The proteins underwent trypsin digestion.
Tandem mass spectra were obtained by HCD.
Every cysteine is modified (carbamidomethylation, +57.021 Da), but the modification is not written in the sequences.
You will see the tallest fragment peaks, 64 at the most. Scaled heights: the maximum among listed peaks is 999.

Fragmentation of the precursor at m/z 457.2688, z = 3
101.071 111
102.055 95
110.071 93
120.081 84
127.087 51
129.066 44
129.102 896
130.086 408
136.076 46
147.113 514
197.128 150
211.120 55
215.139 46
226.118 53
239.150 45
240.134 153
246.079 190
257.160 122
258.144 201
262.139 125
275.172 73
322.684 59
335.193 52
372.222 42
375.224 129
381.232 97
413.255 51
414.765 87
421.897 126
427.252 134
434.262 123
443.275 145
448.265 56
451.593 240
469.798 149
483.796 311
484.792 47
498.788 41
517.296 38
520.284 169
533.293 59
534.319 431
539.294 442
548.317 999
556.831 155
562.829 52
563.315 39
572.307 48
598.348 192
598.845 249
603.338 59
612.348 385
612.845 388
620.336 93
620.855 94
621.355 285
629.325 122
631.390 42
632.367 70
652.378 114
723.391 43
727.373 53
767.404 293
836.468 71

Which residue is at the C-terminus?
Lysine, i.e. K.

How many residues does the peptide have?
Its length is 11 residues.

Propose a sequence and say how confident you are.
LDRQRALLEQK
Confidence in the match: 99%
Not ruled out: n/a

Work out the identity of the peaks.
- y1 +K, 147.113
- y2 +Q, 275.172
- y4 +LE, 517.296
- y9^3, 381.232
- b5^2, 335.193
- b7^2 +AL, 427.252
- b8^2 +L, 483.796
- b9^2 +E, 548.317
- b10^2 +Q, 612.348
- y1-18, 129.102
- y1-17, 130.086
- y2-18, 257.160
- y2-17, 258.144
- y9-17^2, 562.829
- b6-17, 723.391
- b7-17, 836.468
- b10-18^2, 603.338
- prec-17^3, 451.593
- immonium Q, 101.071
- immonium E, 102.055
- b10^2 M+1, 612.845